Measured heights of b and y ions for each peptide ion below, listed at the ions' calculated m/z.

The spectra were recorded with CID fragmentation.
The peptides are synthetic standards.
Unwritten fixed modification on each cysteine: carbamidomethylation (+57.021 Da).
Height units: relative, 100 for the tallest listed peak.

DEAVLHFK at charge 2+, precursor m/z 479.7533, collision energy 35
147.113 1 y1
245.077 23 b2
294.181 8 y2
316.114 19 b3
322.200 1 y5 2+
333.166 6 b6 2+
357.719 25 y6 2+
406.701 3 b7 2+
415.182 11 b4
422.240 100 y7 2+
431.240 9 y3
528.266 2 b5
544.324 24 y4
643.393 16 y5
665.325 6 b6
714.430 28 y6
812.394 3 b7

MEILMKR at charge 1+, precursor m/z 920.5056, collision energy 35
261.090 3 b2
303.214 2 y2
374.174 16 b3
434.254 3 y3
487.258 13 b4
547.338 3 y4
618.299 7 b5
660.423 100 y5
746.394 3 b6
789.465 1 y6

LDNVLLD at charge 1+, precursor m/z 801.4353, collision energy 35
343.161 2 b3
442.230 24 b4
459.281 3 y4
555.314 71 b5
573.324 3 y5
668.398 100 b6

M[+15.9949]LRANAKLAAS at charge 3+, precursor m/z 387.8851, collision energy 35
177.087 2 y2
244.636 2 b4 2+
261.127 2 b2
301.658 4 b5 2+
337.176 4 b6 2+
337.695 7 y7 2+
361.208 96 y4
373.214 2 y8 2+
417.228 3 b3
451.264 17 y9 2+
457.766 2 b8 2+
488.265 4 b4
489.303 5 y5
493.284 17 b9 2+
507.806 11 y10 2+
528.803 100 b10 2+
560.340 3 y6
602.308 3 b5
673.345 9 b6
674.383 4 y7

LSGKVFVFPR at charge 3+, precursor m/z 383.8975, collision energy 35
201.123 8 b2
210.124 3 y3 2+
259.658 2 y4 2+
272.172 13 y2
316.692 3 b6 2+
333.192 2 y5 2+
366.226 19 b7 2+
419.240 23 y3
439.760 2 b8 2+
446.774 2 y7 2+
475.285 56 y8 2+
485.308 3 b5
518.309 100 y4
632.377 4 b6
665.377 3 y5
731.445 4 b7
764.445 3 y6

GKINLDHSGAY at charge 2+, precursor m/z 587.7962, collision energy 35
182.081 13 y1
186.124 12 b2
253.118 8 y2
263.671 1 b5 2+
299.208 11 b3
310.140 2 y3
389.714 4 b7 2+
397.172 8 y4
413.251 5 b4
433.230 6 b8 2+
438.696 3 y8 2+
461.741 12 b9 2+
495.238 1 y9 2+
497.259 100 b10 2+
526.335 14 b5
534.231 20 y5
559.285 7 y10 2+
641.362 15 b6
649.258 31 y6
762.342 12 y7
778.421 25 b7
865.453 10 b8
876.385 35 y8
922.474 6 b9
989.469 37 y9
993.511 14 b10

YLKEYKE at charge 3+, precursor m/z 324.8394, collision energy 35
148.060 5 y1
267.650 4 b4 2+
276.155 4 y2
277.155 7 b2
348.682 42 y5 2+
349.181 15 b5 2+
405.250 100 b3
413.229 4 b6 2+
439.219 7 y3
534.292 1 b4
568.261 5 y4

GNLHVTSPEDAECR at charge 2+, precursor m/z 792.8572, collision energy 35
335.150 5 y2
355.185 1 b7 2+
422.215 17 b4
464.192 2 y3
468.233 1 b9 2+
521.283 36 b5
525.746 1 b10 2+
532.719 1 y9 2+
535.229 15 y4
561.265 1 b11 2+
582.253 2 y10 2+
622.331 14 b6
650.256 5 y5
650.783 32 y11 2+
707.325 9 y12 2+
709.363 17 b7
764.346 33 y13 2+
779.299 1 y6
876.352 50 y7
935.458 3 b9
963.384 36 y8
1050.485 12 b10
1064.431 100 y9
1121.522 2 b11
1163.500 36 y10
1250.565 4 b12
1300.559 4 y11
1410.595 3 b13